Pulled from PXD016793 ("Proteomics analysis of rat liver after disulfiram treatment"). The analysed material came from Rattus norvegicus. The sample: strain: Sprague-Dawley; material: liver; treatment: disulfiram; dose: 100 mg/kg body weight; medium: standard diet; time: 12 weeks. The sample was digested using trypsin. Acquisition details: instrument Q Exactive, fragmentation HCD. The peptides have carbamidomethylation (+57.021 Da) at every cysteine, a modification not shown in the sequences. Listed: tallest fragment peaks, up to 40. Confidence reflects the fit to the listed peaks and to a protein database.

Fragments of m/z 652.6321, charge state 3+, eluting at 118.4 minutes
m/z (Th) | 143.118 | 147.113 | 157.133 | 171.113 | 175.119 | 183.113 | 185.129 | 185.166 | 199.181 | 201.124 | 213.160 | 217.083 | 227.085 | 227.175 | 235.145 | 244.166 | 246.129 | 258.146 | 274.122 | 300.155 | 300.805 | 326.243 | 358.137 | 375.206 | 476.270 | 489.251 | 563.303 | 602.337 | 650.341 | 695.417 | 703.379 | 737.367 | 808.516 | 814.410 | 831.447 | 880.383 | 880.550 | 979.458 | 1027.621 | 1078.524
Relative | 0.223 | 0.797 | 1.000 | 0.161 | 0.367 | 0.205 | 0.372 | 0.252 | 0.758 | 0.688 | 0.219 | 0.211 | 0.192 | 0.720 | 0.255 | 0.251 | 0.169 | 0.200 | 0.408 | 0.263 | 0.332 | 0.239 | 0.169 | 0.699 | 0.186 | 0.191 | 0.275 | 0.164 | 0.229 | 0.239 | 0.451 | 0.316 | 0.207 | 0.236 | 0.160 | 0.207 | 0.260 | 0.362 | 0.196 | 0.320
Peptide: DGGQQFSEEFQTLNPMK
Est. probability: 0.90
Alternatives: none
PTMs: none; Formula: C84H126N22O30S; Calculated monoisotopic mass: 1954.8731 Da; Mass error: +0.7 ppm; Backbone bonds with an ion: 7 of 16; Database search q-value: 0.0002; Taxon: Rattus norvegicus; Residues whose order the peaks leave open: D1-Q4, Q5-F10, P15-M16
Identified fragments: y(1) +K (147.11), y(3) +PM (375.21), y(4) +N (489.25), y(5) +L (602.34), y(6) +T (703.38), y(7) +Q (831.45), b(4) (358.14), y(7)-NH3 (814.41)